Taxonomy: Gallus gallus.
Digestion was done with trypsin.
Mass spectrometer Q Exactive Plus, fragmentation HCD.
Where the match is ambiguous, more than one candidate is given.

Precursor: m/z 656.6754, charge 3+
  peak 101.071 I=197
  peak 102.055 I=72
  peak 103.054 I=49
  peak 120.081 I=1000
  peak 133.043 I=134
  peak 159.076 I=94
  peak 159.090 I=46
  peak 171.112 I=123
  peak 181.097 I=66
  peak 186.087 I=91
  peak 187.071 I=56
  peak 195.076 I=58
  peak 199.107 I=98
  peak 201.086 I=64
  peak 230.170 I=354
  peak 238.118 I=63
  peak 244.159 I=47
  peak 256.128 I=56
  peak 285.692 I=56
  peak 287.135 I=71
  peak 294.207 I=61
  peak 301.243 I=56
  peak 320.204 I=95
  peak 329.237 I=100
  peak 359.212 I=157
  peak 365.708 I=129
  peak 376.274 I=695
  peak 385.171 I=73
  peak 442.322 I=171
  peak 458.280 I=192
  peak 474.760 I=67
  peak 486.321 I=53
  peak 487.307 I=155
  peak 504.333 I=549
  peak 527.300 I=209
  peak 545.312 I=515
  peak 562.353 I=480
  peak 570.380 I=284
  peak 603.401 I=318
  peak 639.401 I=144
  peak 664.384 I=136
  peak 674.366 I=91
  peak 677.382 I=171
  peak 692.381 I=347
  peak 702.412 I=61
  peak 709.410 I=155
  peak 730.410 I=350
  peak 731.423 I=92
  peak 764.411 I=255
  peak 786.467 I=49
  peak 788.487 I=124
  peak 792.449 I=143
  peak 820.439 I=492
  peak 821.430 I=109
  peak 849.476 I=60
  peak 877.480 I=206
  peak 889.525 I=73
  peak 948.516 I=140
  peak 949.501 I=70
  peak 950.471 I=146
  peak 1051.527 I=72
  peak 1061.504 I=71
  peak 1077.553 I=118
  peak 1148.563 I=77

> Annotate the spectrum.
376.27 (y1), 562.35 (y2), 677.38 (y3), 764.41 (y4), 950.47 (y6), 1051.53 (y7), 359.21 (b1), 458.28 (b2), 545.31 (b3), 692.38 (b4), 820.44 (b5), 527.30 (b3-H2O), 674.37 (b4-H2O), 664.38 (a4), 159.08 (int. TG), 171.11 (int. PT-CO), 181.10 (int. PT-H2O), 187.07 (int. GE), 199.11 (int. PT), 238.12 (int. PTG-H2O), 256.13 (int. PTG), 385.17 (int. PTGE), 101.07 (imm. Q), 102.06 (imm. E), 120.08 (imm. F), 159.09 (imm. W), 230.17 (whole tag)

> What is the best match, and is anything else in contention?
* (tmt)-EVSFQPTGESDWK(tmt) - firm

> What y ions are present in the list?
y1, y2, y3, y4, y6 and y7.